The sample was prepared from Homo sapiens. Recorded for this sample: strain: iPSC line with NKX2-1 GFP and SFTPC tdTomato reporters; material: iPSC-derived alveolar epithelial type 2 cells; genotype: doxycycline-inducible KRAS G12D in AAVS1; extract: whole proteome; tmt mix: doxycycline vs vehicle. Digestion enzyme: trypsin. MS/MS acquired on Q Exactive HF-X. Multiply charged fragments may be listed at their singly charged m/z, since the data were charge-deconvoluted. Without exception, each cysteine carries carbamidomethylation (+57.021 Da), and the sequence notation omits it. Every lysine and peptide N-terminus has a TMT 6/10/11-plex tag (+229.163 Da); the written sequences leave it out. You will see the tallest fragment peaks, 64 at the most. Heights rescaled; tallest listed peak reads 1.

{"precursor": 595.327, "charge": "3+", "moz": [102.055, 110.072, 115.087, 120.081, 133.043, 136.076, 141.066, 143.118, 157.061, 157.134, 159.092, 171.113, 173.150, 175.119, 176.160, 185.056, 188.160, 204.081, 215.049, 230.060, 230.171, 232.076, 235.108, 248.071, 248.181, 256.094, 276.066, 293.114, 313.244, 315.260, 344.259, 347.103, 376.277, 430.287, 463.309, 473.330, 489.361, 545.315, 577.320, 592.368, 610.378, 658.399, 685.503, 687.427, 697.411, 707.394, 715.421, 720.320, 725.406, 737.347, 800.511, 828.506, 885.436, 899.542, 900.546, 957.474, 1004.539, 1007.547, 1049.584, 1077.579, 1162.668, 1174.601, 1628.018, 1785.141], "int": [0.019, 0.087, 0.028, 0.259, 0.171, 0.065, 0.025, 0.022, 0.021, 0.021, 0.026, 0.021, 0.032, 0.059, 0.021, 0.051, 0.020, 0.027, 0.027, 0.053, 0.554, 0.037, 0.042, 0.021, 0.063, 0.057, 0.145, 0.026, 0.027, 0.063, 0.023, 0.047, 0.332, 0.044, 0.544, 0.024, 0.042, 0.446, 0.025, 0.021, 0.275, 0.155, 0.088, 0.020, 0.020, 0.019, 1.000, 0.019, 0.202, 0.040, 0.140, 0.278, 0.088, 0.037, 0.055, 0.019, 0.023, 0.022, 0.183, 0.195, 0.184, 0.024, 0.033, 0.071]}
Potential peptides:
#1 ISDLGLACDFSK (confidence 0.99)
Explained intensity: 74%
Cleavages seen: 10 of 11
Observed mass: 1782.959 Da
Peaks accounted for: 715.421 is b5, 230.171 is cleaved tag, 463.309 is y2, 545.315 is b3, 376.277 is y1, 828.506 is b6, 610.378 is y3, 120.081 is Imm-F, 725.406 is y4, 133.043 is Imm-C(cam), 658.399 is b4, 276.066 is int. CD, 800.511 is a6, 885.436 is y5, 315.260 is a1, 347.103 is int. ACD, 430.287 is b2, 235.108 is int. FS, 899.542 is b7, 232.076 is int. AC, 204.081 is int. AC-28, 1174.601 is b9, 143.118 is int. LG-28, 592.368 is y3-18, 248.071 is int. CD-28, 171.113 is int. LG, 687.427 is a5, 697.411 is b5-18, 707.394 is y4-18